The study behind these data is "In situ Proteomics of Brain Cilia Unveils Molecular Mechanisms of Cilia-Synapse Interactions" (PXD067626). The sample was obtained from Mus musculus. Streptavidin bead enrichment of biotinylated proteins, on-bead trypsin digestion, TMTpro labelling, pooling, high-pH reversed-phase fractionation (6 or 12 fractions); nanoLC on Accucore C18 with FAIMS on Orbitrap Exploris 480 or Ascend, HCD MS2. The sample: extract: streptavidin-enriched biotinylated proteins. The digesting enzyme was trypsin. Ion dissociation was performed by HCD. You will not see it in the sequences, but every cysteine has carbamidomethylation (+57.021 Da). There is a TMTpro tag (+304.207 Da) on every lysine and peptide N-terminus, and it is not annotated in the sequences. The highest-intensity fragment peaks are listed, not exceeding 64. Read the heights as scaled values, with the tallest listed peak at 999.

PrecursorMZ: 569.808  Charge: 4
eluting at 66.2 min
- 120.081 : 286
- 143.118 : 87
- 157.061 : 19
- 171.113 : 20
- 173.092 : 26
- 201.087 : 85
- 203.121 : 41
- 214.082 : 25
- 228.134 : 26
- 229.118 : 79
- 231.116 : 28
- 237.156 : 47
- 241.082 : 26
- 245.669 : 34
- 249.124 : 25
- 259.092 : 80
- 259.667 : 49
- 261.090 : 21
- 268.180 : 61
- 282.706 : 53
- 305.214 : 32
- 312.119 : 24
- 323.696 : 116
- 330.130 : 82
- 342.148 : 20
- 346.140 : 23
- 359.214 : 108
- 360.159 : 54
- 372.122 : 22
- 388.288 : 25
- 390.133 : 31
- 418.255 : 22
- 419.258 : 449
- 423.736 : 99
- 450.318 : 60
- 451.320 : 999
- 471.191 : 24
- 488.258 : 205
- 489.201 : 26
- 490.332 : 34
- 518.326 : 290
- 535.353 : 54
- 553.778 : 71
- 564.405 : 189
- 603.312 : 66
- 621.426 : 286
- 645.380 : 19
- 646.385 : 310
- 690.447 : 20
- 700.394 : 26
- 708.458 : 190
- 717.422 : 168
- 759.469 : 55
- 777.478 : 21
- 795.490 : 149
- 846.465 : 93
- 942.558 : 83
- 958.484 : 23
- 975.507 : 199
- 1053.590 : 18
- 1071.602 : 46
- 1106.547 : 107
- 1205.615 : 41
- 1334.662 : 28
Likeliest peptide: NVQAEEMVEFSSGLK 0.99
Modifications: only the fixed ones; Calculated monoisotopic mass: 2275.2015 Da; Cleavages seen: 14 of 14; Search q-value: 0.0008; Source protein: ATP synthase F(1) complex subunit alpha, mitochondrial (Atp5f1a, Q03265); Protein positions: 89-103; Taxon: Mus musculus; Neutral mass: 2275.203 Da; Order not shown by the fragments: none
Fragment ions: y_1 (451.320), y_2 (564.405), y_2++ (282.706), y_3 (621.426), y_4 (708.458), y_5 (795.490), y_6 (942.558), y_7 (1071.602), b_1 (419.258), b_2 (518.326), b_3 (646.385), b_4 (717.422), b_5 (846.465), b_6 (975.507), b_7 (1106.547), b_8 (1205.615), b_9 (1334.662), y_4-H2O (690.447), y_5-H2O (777.478), y_7-H2O (1053.590), b_4-NH3 (700.394), b_6-NH3 (958.484), a_2 (490.332), internal GL-CO (143.118), internal GL (171.113), internal AE-CO (173.092), internal AE (201.087), internal MV-CO (203.121), internal VQ (228.134), internal VE (229.118), internal MV (231.116), internal EE-H2O (241.082), internal EE (259.092), internal EM (261.090), internal AEE-H2O (312.119), internal AEE (330.130), internal EMV-H2O (342.148), internal EMV (360.159), internal EEM-H2O (372.122), internal EEM (390.133), internal EEMV (489.201), immonium F (120.081), cleaved tag (305.214)